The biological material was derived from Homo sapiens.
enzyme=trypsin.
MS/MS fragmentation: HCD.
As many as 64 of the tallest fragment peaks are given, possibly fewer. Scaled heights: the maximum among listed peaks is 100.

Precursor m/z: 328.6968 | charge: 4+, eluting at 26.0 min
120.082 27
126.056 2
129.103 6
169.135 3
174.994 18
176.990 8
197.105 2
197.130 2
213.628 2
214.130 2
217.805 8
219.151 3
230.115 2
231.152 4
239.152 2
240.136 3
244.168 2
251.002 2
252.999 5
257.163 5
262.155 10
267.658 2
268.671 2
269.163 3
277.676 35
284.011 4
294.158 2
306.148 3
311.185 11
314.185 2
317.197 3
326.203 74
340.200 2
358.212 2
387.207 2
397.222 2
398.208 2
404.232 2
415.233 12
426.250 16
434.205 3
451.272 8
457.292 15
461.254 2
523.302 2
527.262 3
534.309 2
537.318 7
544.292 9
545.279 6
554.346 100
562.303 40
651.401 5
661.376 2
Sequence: KQTGFVPPGRPK
Conf.: very strong
Runners-up: none in contention
PTMs: none | Mass error: +9.3 ppm | Backbone bonds with an ion: 8 of 11 | Protein: Exocyst complex component 3 (EXOC3, O60645) | Residues: 231-242 | Protein's organism: Homo sapiens | Precursor neutral mass: 1310.758 Da | Residues whose order the peaks leave open: K1-Q2, G9-R10, P11-K12
Fragment ions: 244.168 y2, 457.292 y4, 554.346 y5, 277.676 y5++, 651.401 y6, 326.203 y6++, 217.805 y6+++, 257.163 b2, 358.212 b3, 415.233 b4, 562.303 b5, 661.376 b6, 129.103 y1-H2O, 537.318 y5-NH3, 269.163 y5-NH3++, 239.152 b2-H2O, 240.136 b2-NH3, 340.200 b3-H2O, 397.222 b4-H2O, 398.208 b4-NH3, 544.292 b5-H2O, 545.279 b5-NH3, 534.309 a5, 169.135 int VP-CO, 197.130 int VP, 214.130 int GR, 230.115 int QT, 306.148 int TGF, 311.185 int PGR, 434.205 int QTGF, 120.082 imm(F)